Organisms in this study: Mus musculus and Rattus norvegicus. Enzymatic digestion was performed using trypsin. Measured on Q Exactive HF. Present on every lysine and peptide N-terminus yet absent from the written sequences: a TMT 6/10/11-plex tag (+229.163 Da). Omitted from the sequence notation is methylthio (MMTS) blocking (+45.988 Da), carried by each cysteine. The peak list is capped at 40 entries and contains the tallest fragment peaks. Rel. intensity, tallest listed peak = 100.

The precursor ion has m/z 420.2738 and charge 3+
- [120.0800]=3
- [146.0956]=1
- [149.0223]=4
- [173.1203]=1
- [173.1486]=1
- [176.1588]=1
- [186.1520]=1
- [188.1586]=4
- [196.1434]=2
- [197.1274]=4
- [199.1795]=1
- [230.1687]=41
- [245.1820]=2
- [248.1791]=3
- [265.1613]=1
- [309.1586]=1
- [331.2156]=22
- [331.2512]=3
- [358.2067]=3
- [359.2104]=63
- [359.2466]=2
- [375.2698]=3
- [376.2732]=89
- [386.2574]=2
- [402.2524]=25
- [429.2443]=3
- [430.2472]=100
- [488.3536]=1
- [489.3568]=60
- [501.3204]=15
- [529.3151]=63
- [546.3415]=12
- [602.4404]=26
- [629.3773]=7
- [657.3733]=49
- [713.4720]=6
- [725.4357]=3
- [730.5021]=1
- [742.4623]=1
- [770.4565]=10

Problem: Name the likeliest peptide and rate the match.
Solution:
- EAVQLLK | 0.99

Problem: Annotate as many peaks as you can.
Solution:
cleaved tag	230.1687
y2^2+	245.1820
a1	331.2156
b1	359.2104
y1-NH3	359.2466
y1	376.2732
a2	402.2524
b2	430.2472
y2	489.3568
a3	501.3204
b3	529.3151
y3	602.4404
a4	629.3773
b4	657.3733
y4-NH3	713.4720
y4	730.5021
a5	742.4623
b5	770.4565

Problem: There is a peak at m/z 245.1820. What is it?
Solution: The signal at m/z 245.1820 is annotated y2^2+: the last 2 residues (LK), charge 2+.

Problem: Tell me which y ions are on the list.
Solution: y1, y2, y3 and y4.

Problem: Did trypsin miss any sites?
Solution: Missed cleavages: none.

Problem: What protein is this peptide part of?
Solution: Large ribosomal subunit protein uL4 (Rpl4, Q9D8E6, Mus musculus), residues 166 to 172; the same sequence is also encoded elsewhere (other genes: 2).